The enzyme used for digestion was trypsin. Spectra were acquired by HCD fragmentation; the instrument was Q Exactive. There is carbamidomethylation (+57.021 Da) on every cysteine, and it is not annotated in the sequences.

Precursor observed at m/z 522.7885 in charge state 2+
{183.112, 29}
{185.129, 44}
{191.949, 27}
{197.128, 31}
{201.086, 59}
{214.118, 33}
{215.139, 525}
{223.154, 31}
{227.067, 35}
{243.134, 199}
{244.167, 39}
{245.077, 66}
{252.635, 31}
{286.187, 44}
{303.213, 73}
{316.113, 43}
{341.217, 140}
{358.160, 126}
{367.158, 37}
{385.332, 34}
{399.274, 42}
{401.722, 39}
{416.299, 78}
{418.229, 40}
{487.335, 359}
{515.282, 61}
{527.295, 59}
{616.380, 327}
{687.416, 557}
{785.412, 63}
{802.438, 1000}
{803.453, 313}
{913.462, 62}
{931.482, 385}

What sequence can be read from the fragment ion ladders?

The precursor ion (m/z 522.7885, charge 2+) has a neutral mass of 1043.562 Da.

y series (read from the C-terminus; start 19.018, water plus a proton):
y2 303.213: +284.195 = a gap, perhaps K + R
y3 416.299: +113.086 = L/I
y4 487.335: +71.036 = A
y5 616.380: +129.045 = E
y6 687.416: +71.036 = A
y7 802.438: +115.022 = D
y8 931.482: +129.044 = E
Last y ion to whole peptide (MH+): 113.09 = L/I

Take a proton (1.007) as the start and read the b series from the N-terminus:
b2 243.134: +242.127 = a gap, perhaps E + L/I, or K + N
b3 358.160: +115.026 = D

Partial sequence: LEDAEAL[284.195 Da]. Read L as L or I.

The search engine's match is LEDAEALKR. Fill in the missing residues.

284.195: KR, 284.196 by calculation
Peptide mass: 1043.561 Da (calculated).

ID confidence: near certain, 99%
Peaks accounted for: 185.129 internal AL, 201.086 internal AE, 215.139 a2, 227.067 internal ED-18, 243.134 b2, 244.167 y4^2, 245.077 internal ED, 286.187 y2-17, 303.213 y2, 316.113 internal EDA, 358.160 b3, 399.274 y3-17, 401.722 y7^2, 416.299 y3, 487.335 y4, 616.380 y5, 687.416 y6, 785.412 y7-17, 802.438 y7, 913.462 y8-18, 931.482 y8